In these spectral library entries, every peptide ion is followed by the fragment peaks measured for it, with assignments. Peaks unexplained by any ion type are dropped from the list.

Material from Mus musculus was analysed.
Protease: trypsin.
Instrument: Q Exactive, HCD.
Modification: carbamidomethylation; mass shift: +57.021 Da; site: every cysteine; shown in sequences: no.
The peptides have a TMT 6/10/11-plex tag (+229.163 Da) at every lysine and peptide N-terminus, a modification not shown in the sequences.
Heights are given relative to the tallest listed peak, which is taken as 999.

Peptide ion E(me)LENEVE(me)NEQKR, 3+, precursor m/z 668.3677
[102.055,101] = imm. E
[112.087,41] = imm. R-NH3
[158.092,42] = y1-NH3+
[175.119,206] = y1+
[230.170,999] = cleaved tag
[330.722,84] = y3++
[345.234,63] = a1+
[373.229,209] = b1+
[458.319,20] = a2+
[486.313,115] = b2+
[573.328,119] = y7++
[587.360,20] = a3+
[615.356,163] = b3+
[643.410,40] = y3-NH3+
[660.432,18] = y3+
[662.691,74] = precursor-NH3+++
[694.869,32] = y9++
[729.399,138] = b4+
[759.392,21] = y10++
[815.933,59] = y11++
[830.445,66] = a5+
[858.442,264] = b5+
[903.524,45] = y5+
[957.512,85] = b6+
[1046.582,40] = y6+
[1145.646,17] = y7+
[1388.746,17] = y9+
Conf.: strong

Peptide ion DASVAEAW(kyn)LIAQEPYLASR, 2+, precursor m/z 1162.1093
[112.087,36] = imm. R-NH3
[136.076,150] = imm. Y
[157.108,17] = y1-H2O+
[158.092,66] = y1-NH3+
[175.119,253] = y1+
[185.128,15] = IA internal
[200.103,51] = AQ internal
[201.087,66] = AE internal
[230.170,447] = cleaved tag
[233.129,201] = PY-CO internal
[245.125,33] = y2-NH3+
[258.109,17] = QE internal
[261.123,239] = PY internal
[262.119,50] = AW(kyn) internal
[262.150,76] = y2+
[316.162,34] = y3-NH3+
[329.146,32] = AQE internal
[333.189,83] = y3+
[345.197,859] = b1+
[374.207,167] = PYL internal
[388.239,281] = a2+
[416.234,442] = b2+
[429.246,29] = y4-NH3+
[445.245,76] = PYLA internal
[446.272,76] = y4+
[475.272,264] = a3+
[485.257,259] = b3-H2O+
[503.266,999] = b3+
[574.339,318] = a4+
[584.325,169] = b4-H2O+
[602.335,645] = b4+
[655.360,15] = b5-H2O+
[673.371,496] = b5+
[688.373,36] = y6-H2O+
[689.362,58] = y6-NH3+
[706.388,703] = y6+
[774.422,63] = a6+
[802.414,485] = b6+
[817.423,39] = y7-H2O+
[835.432,63] = y7+
[873.451,258] = b7+
[946.463,34] = y8-NH3+
[963.492,76] = y8+
[1034.528,245] = y9+
[1063.524,257] = b8+
[1147.613,139] = y10+
[1153.110,16] = precursor-H2O++
[1153.604,35] = precursor-NH3++
[1158.599,16] = b9-H2O+
[1176.610,132] = b9+
[1260.696,91] = y11+
[1289.694,54] = b10+
[1360.730,17] = b11+
[1433.739,72] = y12-NH3+
[1450.762,67] = y12+
[1521.810,119] = y13+
[1650.837,35] = y14+
[1721.880,71] = y15+
[1979.033,16] = y18+
Conf.: strong